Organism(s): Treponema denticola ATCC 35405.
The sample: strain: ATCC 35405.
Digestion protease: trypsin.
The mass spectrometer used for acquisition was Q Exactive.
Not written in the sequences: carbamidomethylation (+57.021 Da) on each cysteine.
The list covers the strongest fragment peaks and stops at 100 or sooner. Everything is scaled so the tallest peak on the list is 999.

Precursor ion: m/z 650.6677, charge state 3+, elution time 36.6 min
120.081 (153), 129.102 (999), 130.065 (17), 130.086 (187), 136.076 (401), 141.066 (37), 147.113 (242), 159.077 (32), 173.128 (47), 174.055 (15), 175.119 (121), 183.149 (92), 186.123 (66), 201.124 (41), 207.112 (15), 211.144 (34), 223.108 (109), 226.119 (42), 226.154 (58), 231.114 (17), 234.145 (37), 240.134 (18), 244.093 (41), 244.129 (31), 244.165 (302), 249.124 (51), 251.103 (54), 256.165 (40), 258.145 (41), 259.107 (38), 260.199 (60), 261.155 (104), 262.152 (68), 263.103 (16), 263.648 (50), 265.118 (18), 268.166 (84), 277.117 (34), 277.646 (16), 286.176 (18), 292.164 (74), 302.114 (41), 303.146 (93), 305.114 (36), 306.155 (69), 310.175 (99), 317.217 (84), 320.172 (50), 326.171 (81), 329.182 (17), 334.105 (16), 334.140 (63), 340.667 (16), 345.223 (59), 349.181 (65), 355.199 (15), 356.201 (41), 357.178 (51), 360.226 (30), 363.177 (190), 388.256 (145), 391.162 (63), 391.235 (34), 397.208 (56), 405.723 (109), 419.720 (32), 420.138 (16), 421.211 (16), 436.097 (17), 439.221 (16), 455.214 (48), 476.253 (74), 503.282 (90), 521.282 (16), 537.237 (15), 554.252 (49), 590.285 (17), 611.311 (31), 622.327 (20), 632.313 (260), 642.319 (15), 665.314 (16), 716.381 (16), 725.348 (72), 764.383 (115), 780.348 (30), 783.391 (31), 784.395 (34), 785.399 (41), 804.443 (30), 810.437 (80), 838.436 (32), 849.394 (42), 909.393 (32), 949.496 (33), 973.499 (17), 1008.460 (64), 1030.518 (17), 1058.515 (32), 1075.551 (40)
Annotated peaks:
mz,ion
147.113,y1 +K
310.175,y2 +Y
439.221,y3 +E
554.252,y4 +D
764.383,y6 +PI
949.496,y8 +GK
320.172,b2 +YR
277.646,b4^2+ +PH
611.311,b5 +G
306.155,b5^2+
725.348,b6 +N
363.177,b6^2+
838.436,b7 +I
419.720,b7^2+
1058.515,b9 +YG
129.102,y1-H2O
130.086,y1-NH3
292.164,y2-H2O
421.211,y3-H2O
303.146,b2-NH3
810.437,a7
1030.518,a9
326.171,internal PID
455.214,internal PIDE
136.076,immonium Y
Rank 1: YRPHGNIYGKPIDEYK
Confidence: 99%
PTMs: none; Bond coverage: 12 of 15; Taxon: Treponema denticola; Neutral mass: 1948.981 Da